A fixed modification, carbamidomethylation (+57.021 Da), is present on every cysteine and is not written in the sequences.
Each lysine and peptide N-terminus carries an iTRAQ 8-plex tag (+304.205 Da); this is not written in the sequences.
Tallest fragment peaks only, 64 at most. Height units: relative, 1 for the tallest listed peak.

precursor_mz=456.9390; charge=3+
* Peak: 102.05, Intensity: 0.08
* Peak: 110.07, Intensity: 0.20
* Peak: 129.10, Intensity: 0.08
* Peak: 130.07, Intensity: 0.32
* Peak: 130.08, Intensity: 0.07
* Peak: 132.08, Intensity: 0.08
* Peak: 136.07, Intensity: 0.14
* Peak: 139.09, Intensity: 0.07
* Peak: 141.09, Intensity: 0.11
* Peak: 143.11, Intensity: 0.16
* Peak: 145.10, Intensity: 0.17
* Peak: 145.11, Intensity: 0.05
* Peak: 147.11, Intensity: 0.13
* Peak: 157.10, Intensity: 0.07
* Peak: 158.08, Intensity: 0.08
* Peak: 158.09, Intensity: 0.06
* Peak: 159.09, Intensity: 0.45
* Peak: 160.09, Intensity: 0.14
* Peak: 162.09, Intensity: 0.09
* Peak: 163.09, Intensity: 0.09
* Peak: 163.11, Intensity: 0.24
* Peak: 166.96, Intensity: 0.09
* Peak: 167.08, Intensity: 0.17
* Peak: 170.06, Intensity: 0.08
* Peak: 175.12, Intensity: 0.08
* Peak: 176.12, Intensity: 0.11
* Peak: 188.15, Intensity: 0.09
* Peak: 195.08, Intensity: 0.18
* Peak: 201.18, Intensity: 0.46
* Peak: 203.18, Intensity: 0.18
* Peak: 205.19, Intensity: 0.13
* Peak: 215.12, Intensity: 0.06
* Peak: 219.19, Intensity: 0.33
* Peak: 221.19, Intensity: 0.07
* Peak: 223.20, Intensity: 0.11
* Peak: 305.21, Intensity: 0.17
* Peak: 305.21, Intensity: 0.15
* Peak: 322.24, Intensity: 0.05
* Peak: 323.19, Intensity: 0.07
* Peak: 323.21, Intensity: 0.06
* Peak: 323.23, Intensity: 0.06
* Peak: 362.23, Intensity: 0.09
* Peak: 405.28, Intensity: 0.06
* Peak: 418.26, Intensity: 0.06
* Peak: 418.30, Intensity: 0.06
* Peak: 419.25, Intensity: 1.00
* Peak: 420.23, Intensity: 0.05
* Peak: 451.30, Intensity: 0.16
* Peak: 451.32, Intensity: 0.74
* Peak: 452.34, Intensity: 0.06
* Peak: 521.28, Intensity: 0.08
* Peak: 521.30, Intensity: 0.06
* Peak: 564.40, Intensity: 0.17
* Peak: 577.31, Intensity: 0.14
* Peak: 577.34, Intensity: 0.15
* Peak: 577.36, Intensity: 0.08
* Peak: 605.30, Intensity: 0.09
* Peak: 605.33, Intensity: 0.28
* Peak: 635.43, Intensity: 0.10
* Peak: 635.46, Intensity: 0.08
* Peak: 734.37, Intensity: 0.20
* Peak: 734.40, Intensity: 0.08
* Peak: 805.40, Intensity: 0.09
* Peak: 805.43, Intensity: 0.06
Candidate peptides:
  NADEAIK [strong, 90%]
Theoretical neutral mass: 1367.7870 Da
Intensity explained: 26%
Backbone bonds with an ion: 4 of 6
Fragment assignments:
  419.25 b1
  451.32 y1
  734.37 b4
  564.40 y2
  305.21 whole tag
  635.43 y3
  805.40 b5

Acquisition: Sample origin: Felis catus. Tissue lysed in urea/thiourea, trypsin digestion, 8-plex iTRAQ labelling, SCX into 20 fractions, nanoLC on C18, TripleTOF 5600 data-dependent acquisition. The proteins had been digested by trypsin. Spectrometer: TripleTOF 5600.